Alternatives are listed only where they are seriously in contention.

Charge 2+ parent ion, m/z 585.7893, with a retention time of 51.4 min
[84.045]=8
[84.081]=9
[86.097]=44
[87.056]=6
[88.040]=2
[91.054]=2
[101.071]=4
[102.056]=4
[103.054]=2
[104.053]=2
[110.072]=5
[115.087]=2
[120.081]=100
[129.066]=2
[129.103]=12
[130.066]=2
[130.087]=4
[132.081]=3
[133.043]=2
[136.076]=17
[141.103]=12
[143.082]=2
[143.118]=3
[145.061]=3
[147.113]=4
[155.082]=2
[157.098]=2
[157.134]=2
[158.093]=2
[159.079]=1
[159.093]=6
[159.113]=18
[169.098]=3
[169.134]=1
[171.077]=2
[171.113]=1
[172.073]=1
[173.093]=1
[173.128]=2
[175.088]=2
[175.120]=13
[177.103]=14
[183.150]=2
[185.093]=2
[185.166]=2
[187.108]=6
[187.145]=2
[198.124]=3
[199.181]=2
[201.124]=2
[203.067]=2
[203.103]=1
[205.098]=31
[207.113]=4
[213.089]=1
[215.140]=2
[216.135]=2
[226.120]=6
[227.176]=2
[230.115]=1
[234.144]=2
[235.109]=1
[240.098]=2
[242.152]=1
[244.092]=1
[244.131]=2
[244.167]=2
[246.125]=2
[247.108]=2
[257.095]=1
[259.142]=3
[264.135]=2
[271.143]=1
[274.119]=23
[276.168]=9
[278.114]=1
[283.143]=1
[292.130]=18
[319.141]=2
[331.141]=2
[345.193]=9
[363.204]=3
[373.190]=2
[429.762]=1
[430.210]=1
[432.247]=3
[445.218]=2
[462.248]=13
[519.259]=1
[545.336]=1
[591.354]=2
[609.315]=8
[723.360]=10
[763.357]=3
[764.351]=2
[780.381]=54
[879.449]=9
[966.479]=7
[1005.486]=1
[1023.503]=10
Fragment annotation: 175.120 (y1 +R), 276.168 (y2 +T), 462.248 (y3 +W), 609.315 (y4 +F), 723.360 (y5 +N), 780.381 (y6 +G), 879.449 (y7 +V), 966.479 (y8 +S), 1023.503 (y9 +G), 205.098 (b2 +FG), 292.130 (b3 +S), 158.093 (y1-NH3), 259.142 (y2-NH3), 445.218 (y3-NH3), 763.357 (y6-NH3), 1005.486 (y9-H2O), 274.119 (b3-H2O), 373.190 (b4-H2O), 430.210 (b5-H2O), 177.103 (a2), 264.135 (a3), 129.103 (internal VG-CO), 145.061 (internal GS), 157.098 (internal VG), 159.113 (internal SV-CO), 169.098 (internal SV-H2O), 172.073 (internal GN), 187.108 (internal SV), 226.120 (internal GSV-H2O), 244.131 (internal GSV), 271.143 (internal VGN), 319.141 (internal GNF), 87.056 (imm(N)), 120.081 (imm(F)), 159.093 (imm(W))
Proposed sequence: FGSVGNFWTR
Estimated confidence: 99%
Next best: n/a
Modified residues: none; Elemental formula: C55H75N15O14; Monoisotopic mass: 1169.5618 Da; Matched intensity: 65%; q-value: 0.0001; Observed mass: 1169.564 Da; Stretches of unproven order: none

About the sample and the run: Sample details: organism: Arabidopsis thaliana; strain: Columbia; material: submerged culture medium; genotype: wild type; medium: B5 liquid medium with 1% sucrose; extract: Lys-C/trypsin digest. Proteolytic enzyme: trypsin. The mass spectrometer used was Q Exactive, with HCD as the fragmentation method.